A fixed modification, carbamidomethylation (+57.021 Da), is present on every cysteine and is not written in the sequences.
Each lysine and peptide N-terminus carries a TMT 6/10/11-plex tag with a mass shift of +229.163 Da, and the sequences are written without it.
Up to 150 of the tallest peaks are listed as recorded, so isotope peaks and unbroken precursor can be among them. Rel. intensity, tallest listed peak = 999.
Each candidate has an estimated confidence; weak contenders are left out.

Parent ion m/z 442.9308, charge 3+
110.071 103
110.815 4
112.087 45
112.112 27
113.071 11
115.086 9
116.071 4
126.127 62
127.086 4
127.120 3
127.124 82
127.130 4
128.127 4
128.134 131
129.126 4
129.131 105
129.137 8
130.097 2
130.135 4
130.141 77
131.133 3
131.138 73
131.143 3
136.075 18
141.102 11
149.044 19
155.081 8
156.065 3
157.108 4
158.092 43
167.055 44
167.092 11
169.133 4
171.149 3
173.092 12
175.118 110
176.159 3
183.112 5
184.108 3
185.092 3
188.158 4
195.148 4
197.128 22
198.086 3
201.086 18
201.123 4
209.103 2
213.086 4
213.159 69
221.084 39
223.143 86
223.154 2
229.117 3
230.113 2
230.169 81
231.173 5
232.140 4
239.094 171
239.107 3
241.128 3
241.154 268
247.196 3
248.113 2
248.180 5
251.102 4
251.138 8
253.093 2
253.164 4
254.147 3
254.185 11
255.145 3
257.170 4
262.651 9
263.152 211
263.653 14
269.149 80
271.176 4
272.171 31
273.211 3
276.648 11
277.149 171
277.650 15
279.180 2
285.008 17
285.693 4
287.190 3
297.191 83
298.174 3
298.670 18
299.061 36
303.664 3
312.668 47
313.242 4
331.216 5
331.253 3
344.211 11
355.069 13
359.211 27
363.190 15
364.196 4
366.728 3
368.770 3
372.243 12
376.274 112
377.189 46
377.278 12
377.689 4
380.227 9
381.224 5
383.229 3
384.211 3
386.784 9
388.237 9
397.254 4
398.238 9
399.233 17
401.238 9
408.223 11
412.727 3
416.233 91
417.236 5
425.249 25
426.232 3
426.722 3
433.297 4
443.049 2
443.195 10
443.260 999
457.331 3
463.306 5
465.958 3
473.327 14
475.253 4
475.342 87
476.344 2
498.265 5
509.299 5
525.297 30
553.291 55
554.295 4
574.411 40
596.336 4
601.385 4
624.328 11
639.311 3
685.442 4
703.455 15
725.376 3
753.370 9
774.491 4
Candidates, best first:
#1 EGHAEVVK (confidence 99%)
Molecular formula: C53[13C]8H101N13[15N]2O17 | Precursor error: -0.2 ppm | Share of listed intensity explained: 35% | Bonds covered: 7 of 7 | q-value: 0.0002 | Protein: Uncharacterized protein (CHLRE_01g052150v5, A0A2K3E846) | Residues the ladder does not order: none
Fragment matches:
  110.071 imm H
  126.127 tag reporter
  127.120 tag reporter
  127.124 tag reporter
  127.130 tag reporter
  128.127 tag reporter
  128.134 tag reporter
  129.126 tag reporter
  129.131 tag reporter
  129.137 tag reporter
  130.135 tag reporter
  130.141 tag reporter
  131.133 tag reporter
  131.138 tag reporter
  131.143 tag reporter
  230.169 cleaved tag
  231.173 cleaved tag 13C
  277.149 b3 2+
  277.650 b3 2+ 13C
  303.664 b4-H2O 2+
  312.668 b4 2+
  331.216 a1
  359.211 b1
  376.274 y1
  377.189 b5 2+
  377.278 y1 13C
  377.689 b5 2+ 13C
  388.237 a2
  416.233 b2
  417.236 b2 13C
  426.722 b6 2+
  457.331 y2-H2O
  475.342 y2
  476.344 y2 13C
  525.297 a3
  553.291 b3
  554.295 b3 13C
  574.411 y3
  596.336 a4
  624.328 b4
  685.442 y4-H2O
  703.455 y4
  725.376 a5
  753.370 b5
  774.491 y5

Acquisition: Derived from Chlamydomonas reinhardtii. Sample conditions: method: TMT 6-plex, Q Exactive Plus. Digested with trypsin. Fragmentation technique: HCD.